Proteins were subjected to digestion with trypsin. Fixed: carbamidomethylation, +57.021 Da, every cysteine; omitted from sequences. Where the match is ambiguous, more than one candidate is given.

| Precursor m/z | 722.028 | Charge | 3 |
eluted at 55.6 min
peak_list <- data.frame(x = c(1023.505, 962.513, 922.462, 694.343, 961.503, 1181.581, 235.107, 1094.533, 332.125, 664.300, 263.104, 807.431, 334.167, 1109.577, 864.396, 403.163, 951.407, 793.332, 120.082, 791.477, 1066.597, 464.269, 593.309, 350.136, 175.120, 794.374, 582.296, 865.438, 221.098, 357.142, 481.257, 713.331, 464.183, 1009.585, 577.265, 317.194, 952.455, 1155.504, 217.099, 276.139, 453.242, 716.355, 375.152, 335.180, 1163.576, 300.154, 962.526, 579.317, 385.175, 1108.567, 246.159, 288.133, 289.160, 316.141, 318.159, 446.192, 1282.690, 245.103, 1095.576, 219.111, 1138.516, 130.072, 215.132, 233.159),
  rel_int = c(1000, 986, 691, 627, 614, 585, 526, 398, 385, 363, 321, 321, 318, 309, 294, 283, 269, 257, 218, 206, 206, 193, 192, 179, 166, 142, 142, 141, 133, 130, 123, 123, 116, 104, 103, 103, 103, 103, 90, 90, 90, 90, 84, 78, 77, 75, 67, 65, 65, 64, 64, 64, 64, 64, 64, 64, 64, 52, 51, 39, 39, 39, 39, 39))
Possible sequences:
- LGALHSIVFAGFSAESLCER (99%)
Modified residues: only the fixed ones; Molecular formula: C96H150N26O29S; Calculated monoisotopic mass: 2163.0783 Da; Share of listed intensity explained: 25%; Bond coverage: 11 of 19; Measured neutral mass: 2163.062 Da
Explained peaks:
120.082: imm. F
175.120: y1
375.152: internal SAES
403.163: internal LCE
446.192: y3-H2O
464.183: y3
577.265: y4
579.317: b6
664.300: y5
716.355: precursor-NH3+++
791.477: b8
793.332: y6
794.374: b16++
864.396: y7
951.407: y8
1009.585: b10
1066.597: b11
1138.516: y10-NH3
1155.504: y10
1282.690: b13-H2O